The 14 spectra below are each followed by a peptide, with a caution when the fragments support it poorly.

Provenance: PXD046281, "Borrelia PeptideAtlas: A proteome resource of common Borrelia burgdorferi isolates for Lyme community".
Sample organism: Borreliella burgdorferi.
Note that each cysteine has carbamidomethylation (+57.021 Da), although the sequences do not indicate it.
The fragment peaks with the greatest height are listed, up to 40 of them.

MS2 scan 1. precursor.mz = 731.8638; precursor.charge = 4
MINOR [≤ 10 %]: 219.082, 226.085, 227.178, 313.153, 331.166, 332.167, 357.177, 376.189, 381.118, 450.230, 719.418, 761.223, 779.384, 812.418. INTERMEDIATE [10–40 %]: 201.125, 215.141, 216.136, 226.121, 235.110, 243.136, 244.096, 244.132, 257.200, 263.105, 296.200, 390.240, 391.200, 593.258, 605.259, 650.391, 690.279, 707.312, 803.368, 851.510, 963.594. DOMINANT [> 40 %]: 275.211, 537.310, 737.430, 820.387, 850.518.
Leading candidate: no reliable match

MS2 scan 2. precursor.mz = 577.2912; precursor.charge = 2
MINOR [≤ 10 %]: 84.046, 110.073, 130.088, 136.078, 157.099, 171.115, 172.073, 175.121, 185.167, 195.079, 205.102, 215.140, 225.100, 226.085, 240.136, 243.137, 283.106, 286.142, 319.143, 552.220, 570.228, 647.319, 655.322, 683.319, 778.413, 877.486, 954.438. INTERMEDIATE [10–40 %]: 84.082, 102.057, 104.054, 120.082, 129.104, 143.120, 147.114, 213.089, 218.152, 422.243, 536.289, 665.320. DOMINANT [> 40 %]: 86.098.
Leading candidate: [Acetyl]-TMVLENGFAK via the M+2 peak (99%)
Modifications: acetylation on the N-terminus
Theoretical neutral mass: 1150.5692 Da
Share of listed intensity explained: 73%
Annotation: 86.098 is immonium L/I | 120.082 is immonium F | 104.054 is immonium M | 129.104 is y1-H2O | 665.320 is y6 | 218.152 is y2 | 84.082 is immonium K-NH3 | 147.114 is y1 | 102.057 is immonium E | 536.289 is y5 | 422.243 is y4 | 319.143 is internal NGF | 778.413 is y7 | 84.046 is immonium E-H2O | 172.073 is internal NG | 130.088 is y1-NH3 | 243.137 is internal LE | 647.319 is y6-H2O | 215.140 is internal LE-CO | 205.102 is internal GF | 877.486 is y8

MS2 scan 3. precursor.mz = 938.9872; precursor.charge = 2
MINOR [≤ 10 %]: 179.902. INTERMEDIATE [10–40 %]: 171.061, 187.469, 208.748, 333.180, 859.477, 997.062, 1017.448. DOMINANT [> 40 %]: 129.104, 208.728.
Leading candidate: none found

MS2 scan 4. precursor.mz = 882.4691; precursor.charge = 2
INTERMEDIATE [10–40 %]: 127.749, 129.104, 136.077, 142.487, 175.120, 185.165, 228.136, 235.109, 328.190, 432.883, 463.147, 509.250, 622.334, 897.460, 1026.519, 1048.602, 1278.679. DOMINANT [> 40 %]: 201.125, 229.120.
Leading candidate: no peptide assigned

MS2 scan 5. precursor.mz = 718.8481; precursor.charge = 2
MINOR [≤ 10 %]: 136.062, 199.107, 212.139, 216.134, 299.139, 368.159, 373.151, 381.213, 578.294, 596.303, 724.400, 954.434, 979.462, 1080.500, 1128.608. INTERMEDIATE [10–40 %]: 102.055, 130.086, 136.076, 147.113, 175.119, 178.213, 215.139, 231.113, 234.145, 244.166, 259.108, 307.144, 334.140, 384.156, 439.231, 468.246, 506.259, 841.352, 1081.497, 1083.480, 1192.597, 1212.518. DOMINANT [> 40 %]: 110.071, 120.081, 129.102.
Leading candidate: not identified

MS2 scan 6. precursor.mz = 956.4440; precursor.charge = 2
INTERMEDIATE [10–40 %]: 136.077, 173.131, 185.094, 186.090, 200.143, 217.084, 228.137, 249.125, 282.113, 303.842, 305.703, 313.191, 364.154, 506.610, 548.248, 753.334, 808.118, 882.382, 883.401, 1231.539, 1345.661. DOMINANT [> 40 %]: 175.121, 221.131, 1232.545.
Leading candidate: not identified

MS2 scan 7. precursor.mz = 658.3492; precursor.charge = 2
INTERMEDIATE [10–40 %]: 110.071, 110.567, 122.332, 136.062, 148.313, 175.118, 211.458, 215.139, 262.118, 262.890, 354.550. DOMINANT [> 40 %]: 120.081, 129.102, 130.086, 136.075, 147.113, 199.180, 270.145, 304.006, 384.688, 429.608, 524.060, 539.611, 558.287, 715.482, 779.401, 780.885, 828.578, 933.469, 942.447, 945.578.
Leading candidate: unknown

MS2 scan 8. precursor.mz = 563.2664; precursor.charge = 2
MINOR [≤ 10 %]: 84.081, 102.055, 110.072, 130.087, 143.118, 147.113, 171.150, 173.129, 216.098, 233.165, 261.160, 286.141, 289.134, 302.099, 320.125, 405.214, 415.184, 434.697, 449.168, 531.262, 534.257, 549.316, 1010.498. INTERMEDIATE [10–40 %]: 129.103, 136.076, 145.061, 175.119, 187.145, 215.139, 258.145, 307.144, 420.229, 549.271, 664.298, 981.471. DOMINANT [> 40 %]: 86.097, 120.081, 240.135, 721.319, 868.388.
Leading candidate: [Acetyl]-TLFGDELCK via the M+1 peak (90%)
Modifications: acetylation on the N-terminus
Theoretical neutral mass: 1123.5220 Da
Share of listed intensity explained: 71%
Annotation: 868.388 is y7 | 721.319 is y6 | 86.097 is immonium L/I | 120.081 is immonium F | 307.144 is y2 | 981.471 is y8 | 129.103 is y1-H2O | 420.229 is y3 | 549.271 is y4 | 664.298 is y5 | 302.099 is internal GDE | 233.165 is internal LF-CO | 320.125 is internal FGD | 147.113 is y1 | 415.184 is internal GDEL | 130.087 is y1-NH3 | 449.168 is internal FGDE | 289.134 is y2-H2O | 84.081 is immonium K-NH3 | 102.055 is immonium E | 434.697 is y7^2+ | 531.262 is y4-H2O | 261.160 is internal LF

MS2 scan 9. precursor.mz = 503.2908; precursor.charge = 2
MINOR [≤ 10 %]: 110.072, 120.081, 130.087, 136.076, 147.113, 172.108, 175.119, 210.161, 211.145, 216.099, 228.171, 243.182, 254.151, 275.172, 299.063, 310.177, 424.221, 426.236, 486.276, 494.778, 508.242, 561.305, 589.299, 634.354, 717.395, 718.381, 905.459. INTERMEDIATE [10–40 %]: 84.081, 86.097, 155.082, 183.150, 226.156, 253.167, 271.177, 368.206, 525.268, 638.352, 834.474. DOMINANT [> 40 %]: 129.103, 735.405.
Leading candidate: no confident match

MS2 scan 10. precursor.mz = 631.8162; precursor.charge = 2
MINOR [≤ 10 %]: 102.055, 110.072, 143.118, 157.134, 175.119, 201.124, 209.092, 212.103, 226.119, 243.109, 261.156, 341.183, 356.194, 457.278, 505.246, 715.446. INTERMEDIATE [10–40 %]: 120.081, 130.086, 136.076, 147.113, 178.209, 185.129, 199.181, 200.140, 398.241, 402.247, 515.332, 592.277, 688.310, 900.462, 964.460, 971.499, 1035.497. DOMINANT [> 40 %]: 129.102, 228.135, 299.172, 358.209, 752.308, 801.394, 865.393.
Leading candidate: [Acetyl]-AIAVLCSM[Oxidation]PNK via the M+1 peak (90%)
Modifications: acetylation on the N-terminus and oxidation on M8
Theoretical neutral mass: 1260.6206 Da
Share of listed intensity explained: 50%
Annotation: 865.393 is y7 | 129.102 is y1-H2O | 358.209 is y3 | 801.394 is y7-CH4SO | 752.308 is y6 | 964.460 is y8 | 688.310 is y6-CH4SO | 900.462 is y8-CH4SO | 1035.497 is y9 | 971.499 is y9-CH4SO | 592.277 is y5 | 147.113 is y1 | 130.086 is y1-NH3 | 341.183 is y3-NH3 | 261.156 is y2 | 505.246 is y4

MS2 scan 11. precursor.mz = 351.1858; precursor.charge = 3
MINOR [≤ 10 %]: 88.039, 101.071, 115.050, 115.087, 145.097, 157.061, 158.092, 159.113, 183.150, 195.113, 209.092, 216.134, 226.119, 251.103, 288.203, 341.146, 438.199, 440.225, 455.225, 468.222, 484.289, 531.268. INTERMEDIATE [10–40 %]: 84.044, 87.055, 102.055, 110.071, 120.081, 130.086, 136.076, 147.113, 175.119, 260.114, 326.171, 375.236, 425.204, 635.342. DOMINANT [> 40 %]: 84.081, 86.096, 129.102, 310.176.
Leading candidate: no peptide assigned

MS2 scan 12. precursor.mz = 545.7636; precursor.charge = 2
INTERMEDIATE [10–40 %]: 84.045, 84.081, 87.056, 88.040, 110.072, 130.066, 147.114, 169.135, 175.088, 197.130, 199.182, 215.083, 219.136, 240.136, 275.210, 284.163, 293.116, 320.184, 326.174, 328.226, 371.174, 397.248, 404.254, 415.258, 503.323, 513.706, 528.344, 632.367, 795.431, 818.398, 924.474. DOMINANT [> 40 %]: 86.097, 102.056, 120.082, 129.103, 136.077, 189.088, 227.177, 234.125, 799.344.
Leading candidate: no reliable match

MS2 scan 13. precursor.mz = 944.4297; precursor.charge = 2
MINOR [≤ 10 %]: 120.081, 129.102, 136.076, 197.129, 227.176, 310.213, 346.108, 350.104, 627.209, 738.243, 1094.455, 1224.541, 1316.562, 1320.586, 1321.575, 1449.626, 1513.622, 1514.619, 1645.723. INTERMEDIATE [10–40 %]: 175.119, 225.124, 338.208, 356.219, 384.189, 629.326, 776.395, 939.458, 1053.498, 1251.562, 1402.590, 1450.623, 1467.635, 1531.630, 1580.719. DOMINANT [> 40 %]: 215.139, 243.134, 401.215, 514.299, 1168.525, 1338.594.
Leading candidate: ELLESM[Oxidation]DNYFDLPER via the M+1 peak (99%)
Modifications: oxidation on M6
Theoretical neutral mass: 1885.8404 Da
Share of listed intensity explained: 90%
Annotation: 401.215 is y3 | 514.299 is y4 | 243.134 is b2 | 215.139 is a2 | 1338.594 is y11-CH4SO | 1168.525 is y9 | 776.395 is y6 | 1467.635 is y12-CH4SO | 1053.498 is y8 | 175.119 is y1 | 1402.590 is y11 | 629.326 is y5 | 1251.562 is y10-CH4SO | 939.458 is y7 | 338.208 is b3-H2O | 1531.630 is y12 | 384.189 is y3-NH3 | 225.124 is b2-H2O | 356.219 is b3 | 1580.719 is y13-CH4SO | 1514.619 is y12-NH3 | 136.076 is immonium Y | 1513.622 is y12-H2O | 350.104 is internal SM[Oxidation]D | 120.081 is immonium F | 227.176 is internal LL

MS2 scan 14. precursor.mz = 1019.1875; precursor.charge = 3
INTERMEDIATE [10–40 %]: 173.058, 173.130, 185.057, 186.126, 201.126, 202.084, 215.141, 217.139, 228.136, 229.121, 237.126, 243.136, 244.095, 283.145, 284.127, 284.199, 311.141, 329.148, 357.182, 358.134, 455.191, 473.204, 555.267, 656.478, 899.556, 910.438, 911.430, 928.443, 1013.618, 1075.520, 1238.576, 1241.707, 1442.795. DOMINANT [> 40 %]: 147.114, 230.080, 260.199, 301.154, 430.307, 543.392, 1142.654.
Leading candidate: DGGVSGVNELFYM[Oxidation]ILSNVENNEILGILK via the M+2 peak (95%)
Modifications: oxidation on M13
Theoretical neutral mass: 3052.5427 Da
Share of listed intensity explained: 86%
Annotation: 230.080 is b3 | 430.307 is y4 | 260.199 is y2 | 543.392 is y5 | 1142.654 is y10 | 301.154 is a4 | 147.114 is y1 | 173.058 is b2 | 244.095 is internal NE | 357.182 is internal NEL | 201.126 is internal LS | 1075.520 is b11 | 329.148 is b4 | 202.084 is a3 | 1442.795 is y13 | 1013.618 is y9 | 928.443 is b10 | 656.478 is y6 | 1238.576 is b12 | 215.141 is internal EL-CO | 284.199 is internal ILG | 311.141 is b4-H2O | 229.121 is internal VE | 358.134 is internal ENN | 173.130 is internal LS-CO | 455.191 is b6-H2O | 473.204 is b6 | 911.430 is b10-H2O M+1 | 910.438 is b10-H2O | 243.136 is internal EL